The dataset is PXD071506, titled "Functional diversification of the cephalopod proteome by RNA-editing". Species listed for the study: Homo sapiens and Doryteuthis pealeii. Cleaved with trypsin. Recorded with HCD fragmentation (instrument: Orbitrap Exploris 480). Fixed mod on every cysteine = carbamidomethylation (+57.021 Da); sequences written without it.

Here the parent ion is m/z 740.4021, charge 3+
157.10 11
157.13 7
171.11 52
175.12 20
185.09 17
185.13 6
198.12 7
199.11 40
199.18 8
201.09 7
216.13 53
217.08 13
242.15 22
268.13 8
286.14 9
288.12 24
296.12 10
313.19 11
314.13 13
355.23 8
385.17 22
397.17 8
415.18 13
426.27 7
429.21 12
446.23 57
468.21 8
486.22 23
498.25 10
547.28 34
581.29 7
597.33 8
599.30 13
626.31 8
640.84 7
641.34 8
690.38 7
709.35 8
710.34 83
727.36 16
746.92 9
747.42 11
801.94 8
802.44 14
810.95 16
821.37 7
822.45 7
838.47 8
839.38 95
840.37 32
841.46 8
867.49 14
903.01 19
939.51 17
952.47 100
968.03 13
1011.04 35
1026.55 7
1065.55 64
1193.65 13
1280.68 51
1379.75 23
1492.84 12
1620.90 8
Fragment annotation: 175.12: y1, 446.23: y4, 547.28: y5, 710.34: y6, 839.38: y7, 952.47: y8, 1065.55: y9, 1193.65: y10, 597.33: y10²⁺, 1280.68: y11, 640.84: y11²⁺, 1379.75: y12, 690.38: y12²⁺, 1492.84: y13, 746.92: y13²⁺, 1620.90: y14, 810.95: y14²⁺, 867.49: y15²⁺, 903.01: y16²⁺, 1011.04: y18²⁺, 199.11: b2, 286.14: b3, 415.18: b4, 486.22: b5, 599.30: b6, 727.36: b7, 939.51: b9, 1026.55: b10, 429.21: y4-NH3, 821.37: y7-H2O, 801.94: y14-H2O²⁺, 802.44: y14-NH3²⁺, 268.13: b3-H2O, 397.17: b4-H2O, 468.21: b5-H2O, 581.29: b6-H2O, 709.35: b7-H2O, 171.11: a2, 157.10: internal PS-CO, 157.13: internal AI-CO, 185.09: internal PS, 185.13: internal AI, 198.12: internal SK-H2O, 201.09: internal EA, 216.13: internal SK, 217.08: internal SE, 242.15: internal IQ, 288.12: internal SEA, 296.12: internal PSE-H2O, 313.19: internal AIQ, 314.13: internal PSE, 355.23: internal IQL, 385.17: internal PSEA, 426.27: internal AIQL, 498.25: internal PSEAI, 626.31: internal PSEAIQ, 641.34: y11²⁺+i, 747.42: y13²⁺+i
Call: TPSEAIQLVSKLLEYTPSSR [99%]
Monoisotopic mass: 2218.1845 Da; Bond coverage: 16 of 19; Protein match: Glycogen synthase kinase 3 (GSK3, A0A8E6P5B8); Position in protein: 310-329; Residues whose order the peaks leave open: T1-P2, P17-S19